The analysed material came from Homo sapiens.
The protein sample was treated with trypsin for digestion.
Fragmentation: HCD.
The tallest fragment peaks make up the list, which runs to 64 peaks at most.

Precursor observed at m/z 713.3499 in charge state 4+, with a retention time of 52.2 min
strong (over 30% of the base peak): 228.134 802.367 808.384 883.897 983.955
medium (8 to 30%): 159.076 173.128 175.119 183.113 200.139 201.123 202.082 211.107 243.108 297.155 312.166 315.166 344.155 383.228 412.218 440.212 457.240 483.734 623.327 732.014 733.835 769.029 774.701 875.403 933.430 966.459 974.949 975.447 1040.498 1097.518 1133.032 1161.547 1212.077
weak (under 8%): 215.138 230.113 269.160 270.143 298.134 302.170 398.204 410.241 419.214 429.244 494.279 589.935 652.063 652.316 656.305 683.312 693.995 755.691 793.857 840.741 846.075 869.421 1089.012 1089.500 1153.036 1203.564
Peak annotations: 175.12 y1 +R; 494.28 y3 +YR; 623.33 y4 +E; 312.17 y4^2; 419.21 y6^2 +VD; 966.46 y7 +E; 483.73 y7^2; 683.31 y10^2 +FHD; 733.84 y11^2 +T; 802.37 y12^2 +H; 883.90 y13^2 +Y; 933.43 y14^2 +V; 983.96 y15^2 +T; 656.31 y15^3; 1040.50 y16^2 +I; 694.00 y16^3; 1097.52 y17^2 +N; 732.01 y17^3; 1133.03 y18^2 +A; 755.69 y18^3; 1161.55 y19^2 +G; 774.70 y19^3; 1212.08 y20^2 +T; 808.38 y20^3; 846.08 y21^3 +L; 228.13 b2 +IN; 315.17 b3 +S; 793.86 y12-17^2; 974.95 y15-18^2; 975.45 y15-17^2; 1089.01 y17-17^2; 1153.04 y19-17^2; 1203.56 y20-17^2; 211.11 b2-17; 297.16 b3-18; 410.24 b4-18; 200.14 a2; 159.08 int TG; 173.13 int SL-28; 183.11 int SL-18; 201.12 int SL; 202.08 int NS; 215.14 int LT; 230.11 int TGA; 243.11 int GAN; 302.17 int SLT; 344.16 int TGAN
Matches:
  INSLTGANITVYHTFHDEVDEYRR - almost certain
PTMs: none
Calculated monoisotopic mass: 2849.3733 Da
Share of listed intensity explained: 86%
Protein: DNA-dependent metalloprotease SPRTN (SPRTN, Q9H040)
Taxon: Homo sapiens
Precursor neutral mass: 2849.370 Da
Residues whose order the peaks leave open: I1-N2, F15-D17, V19-D20, Y22-R23